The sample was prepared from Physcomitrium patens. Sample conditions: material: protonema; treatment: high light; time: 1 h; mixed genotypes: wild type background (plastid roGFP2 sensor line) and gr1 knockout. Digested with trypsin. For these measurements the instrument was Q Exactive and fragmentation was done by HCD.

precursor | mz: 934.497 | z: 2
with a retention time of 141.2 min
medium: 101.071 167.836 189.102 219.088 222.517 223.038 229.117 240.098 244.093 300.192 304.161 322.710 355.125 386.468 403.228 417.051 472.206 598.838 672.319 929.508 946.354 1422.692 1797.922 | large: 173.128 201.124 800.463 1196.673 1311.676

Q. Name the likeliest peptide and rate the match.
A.
1. TVVEQDPGLEGNLLVER 99%

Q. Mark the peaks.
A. 101.071 = immonium Q | 173.128 = a2 | 201.124 = b2 | 229.117 = int VE | 244.093 = int QD | 300.192 = b3 | 304.161 = y2 | 403.228 = y3 | 472.206 = int VEQD | 598.838 = y11²⁺ | 672.319 = b6 | 800.463 = y7 | 929.508 = y8 | 1196.673 = y11 | 1311.676 = y12

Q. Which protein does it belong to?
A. D-cysteine desulfhydrase (LOC112292456, A0A2K1JDW4), residues 207 to 223.

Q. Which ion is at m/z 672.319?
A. For m/z 672.319, the assignment is b6: the first 6 residues (TVVEQD), charge 1+.

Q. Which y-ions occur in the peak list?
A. y2, y3, y7, y8, y11 and y12.